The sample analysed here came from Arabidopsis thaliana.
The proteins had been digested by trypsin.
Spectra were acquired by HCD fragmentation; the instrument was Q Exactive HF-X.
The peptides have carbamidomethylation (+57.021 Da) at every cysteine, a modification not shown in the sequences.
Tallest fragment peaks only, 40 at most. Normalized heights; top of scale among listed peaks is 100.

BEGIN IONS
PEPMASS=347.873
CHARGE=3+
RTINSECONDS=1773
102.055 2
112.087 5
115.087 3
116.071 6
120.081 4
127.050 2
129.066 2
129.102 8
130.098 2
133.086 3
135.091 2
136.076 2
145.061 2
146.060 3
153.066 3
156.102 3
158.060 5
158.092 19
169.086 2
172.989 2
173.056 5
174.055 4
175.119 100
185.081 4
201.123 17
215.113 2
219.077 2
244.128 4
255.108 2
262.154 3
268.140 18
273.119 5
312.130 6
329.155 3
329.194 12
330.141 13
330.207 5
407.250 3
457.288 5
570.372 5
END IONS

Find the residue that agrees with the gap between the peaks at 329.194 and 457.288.
With a residue mass of 128.095, lysine (K) matches the gap of 128.094.

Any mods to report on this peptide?
Negative.

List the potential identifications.
DISGVIKPGR
Confidence: 95%

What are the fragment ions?
112.087 R-NH3 immonium
127.050 int SG-H2O
145.061 int SG
158.092 y1-NH3
175.119 y1
201.123 a2
215.113 y2-NH3
244.128 int SGV
329.194 y3
407.250 y8++
457.288 y4
570.372 y5

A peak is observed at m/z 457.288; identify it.
The signal at m/z 457.288 is annotated y4: the last 4 residues (KPGR), charge 1+.

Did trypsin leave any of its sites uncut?
None.

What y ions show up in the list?
y1, y3, y4, y5 and y8.